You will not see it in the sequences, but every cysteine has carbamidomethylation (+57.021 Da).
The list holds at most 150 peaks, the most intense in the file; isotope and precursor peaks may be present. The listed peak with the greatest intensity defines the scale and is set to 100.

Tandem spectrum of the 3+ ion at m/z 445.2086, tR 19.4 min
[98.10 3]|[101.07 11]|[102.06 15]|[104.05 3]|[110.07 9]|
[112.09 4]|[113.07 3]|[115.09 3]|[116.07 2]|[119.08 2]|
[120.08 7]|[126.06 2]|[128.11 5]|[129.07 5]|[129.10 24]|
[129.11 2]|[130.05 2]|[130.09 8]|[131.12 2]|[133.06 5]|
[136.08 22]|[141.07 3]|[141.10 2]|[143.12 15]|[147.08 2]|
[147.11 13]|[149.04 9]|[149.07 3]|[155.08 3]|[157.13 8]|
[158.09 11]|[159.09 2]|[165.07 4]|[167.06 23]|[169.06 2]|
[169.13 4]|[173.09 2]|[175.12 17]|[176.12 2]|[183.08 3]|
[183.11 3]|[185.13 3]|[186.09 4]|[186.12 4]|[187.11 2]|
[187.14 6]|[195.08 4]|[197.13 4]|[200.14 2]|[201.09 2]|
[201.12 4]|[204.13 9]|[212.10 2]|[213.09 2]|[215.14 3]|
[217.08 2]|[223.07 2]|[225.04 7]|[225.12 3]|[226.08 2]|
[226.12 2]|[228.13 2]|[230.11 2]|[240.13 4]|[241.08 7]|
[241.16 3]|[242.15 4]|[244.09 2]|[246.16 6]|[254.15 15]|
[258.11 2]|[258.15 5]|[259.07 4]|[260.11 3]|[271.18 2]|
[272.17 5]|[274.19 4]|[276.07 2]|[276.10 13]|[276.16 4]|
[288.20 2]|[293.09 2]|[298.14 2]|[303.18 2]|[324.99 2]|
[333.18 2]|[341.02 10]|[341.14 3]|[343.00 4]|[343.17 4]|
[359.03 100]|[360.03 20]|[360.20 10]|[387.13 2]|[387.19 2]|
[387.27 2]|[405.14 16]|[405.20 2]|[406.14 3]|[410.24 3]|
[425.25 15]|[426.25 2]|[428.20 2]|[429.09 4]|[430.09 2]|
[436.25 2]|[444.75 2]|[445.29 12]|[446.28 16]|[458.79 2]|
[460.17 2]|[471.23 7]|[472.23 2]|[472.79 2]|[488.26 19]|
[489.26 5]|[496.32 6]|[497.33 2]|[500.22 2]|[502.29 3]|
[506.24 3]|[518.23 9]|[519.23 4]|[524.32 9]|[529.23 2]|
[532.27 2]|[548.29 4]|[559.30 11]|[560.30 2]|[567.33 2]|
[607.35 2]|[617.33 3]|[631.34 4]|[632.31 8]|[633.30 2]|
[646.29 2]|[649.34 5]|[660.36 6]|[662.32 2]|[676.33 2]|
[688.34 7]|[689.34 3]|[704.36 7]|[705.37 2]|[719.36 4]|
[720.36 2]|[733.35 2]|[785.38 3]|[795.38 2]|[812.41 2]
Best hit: M[+15.9949]QELQEAQNAR [secure]
Precursor error: -3.9 ppm | Bonds covered: 9 of 10 | Protein match: Tight junction protein 2 (TJP2, Q9UDY2)
Assigned peaks:
mz,ion
101.07,imm. Q
102.06,imm. E
104.05,imm. M
112.09,imm. R-NH3
129.11,imm. R
158.09,y1-NH3
175.12,y1
176.12,y1 M+1
212.10,b2-CH4SO
246.16,y2
259.07,b2-NH3
276.10,b2
341.14,b3-CH4SO
343.17,y3-NH3
360.20,y3
387.13,b3-H2O
405.14,b3
471.23,y4-NH3
488.26,y4
489.26,y4 M+1
500.22,b4-H2O
518.23,b4
519.23,b4 M+1
559.30,y5
560.30,y5 M+1
646.29,b5
688.34,y6
689.34,y6 M+1

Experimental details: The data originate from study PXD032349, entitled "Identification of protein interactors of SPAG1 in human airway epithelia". Biological source: Homo sapiens. The proteins had been digested by trypsin. MS/MS on Q Exactive HF, fragmentation by HCD.